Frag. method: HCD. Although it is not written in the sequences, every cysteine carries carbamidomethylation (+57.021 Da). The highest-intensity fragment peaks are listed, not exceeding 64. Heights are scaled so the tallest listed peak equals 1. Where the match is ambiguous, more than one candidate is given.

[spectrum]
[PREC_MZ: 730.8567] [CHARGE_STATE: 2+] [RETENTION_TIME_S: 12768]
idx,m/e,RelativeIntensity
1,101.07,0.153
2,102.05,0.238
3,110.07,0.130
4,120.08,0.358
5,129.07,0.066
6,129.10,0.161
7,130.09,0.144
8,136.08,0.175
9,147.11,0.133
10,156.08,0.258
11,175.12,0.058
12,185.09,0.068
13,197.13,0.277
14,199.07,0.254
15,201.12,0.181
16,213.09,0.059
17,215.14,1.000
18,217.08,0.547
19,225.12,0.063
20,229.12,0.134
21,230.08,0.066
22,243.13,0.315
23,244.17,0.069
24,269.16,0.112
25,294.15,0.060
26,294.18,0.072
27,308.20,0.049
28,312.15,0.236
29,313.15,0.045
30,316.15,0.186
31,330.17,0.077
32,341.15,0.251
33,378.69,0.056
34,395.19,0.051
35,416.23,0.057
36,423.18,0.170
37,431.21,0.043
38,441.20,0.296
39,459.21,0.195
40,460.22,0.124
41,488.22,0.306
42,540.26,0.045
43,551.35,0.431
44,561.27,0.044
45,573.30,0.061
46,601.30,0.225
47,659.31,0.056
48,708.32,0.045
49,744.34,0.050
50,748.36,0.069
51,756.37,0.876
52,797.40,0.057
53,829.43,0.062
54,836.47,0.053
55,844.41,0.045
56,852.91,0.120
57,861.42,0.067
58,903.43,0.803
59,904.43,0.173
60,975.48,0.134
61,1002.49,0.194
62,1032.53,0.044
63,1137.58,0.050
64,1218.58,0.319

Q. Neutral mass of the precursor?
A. 1459.699 Da, the result of (m/z minus 1.00728) times 2.

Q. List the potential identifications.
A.
#1 EISEVFPDQFIH (confidence 0.99)

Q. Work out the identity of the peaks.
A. y1 +H 156.08, y2 +I 269.16, y3 +F 416.23, y5 +DQ 659.31, y6 +P 756.37, y6++ 378.69, y7 +F 903.43, y8 +V 1002.49, y10 +SE 1218.58, b2 +EI 243.13, b3 +S 330.17, b4 +E 459.21, b2-H2O 225.12, b3-H2O 312.15, b4-H2O 441.20, b5-H2O 540.26, a1 102.05, a2 215.14, a4 431.21, internal PD-CO 185.09, internal SE-H2O 199.07, internal IS 201.12, internal PD 213.09, internal SE 217.08, internal EV 229.12, internal SEV 316.15, internal PDQ 341.15, internal FPDQ 488.22, internal PDQFI 601.30, imm. Q 101.07, imm. H 110.07, imm. F 120.08

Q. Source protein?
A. Beta-hexosaminidase subunit beta (HEXB, P07686), residues 339 to 350.

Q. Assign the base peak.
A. m/z 215.14 is assigned as a2, that is, the first 2 residues (EI), charge 1+, minus CO.

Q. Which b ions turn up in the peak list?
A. b2, b3 and b4.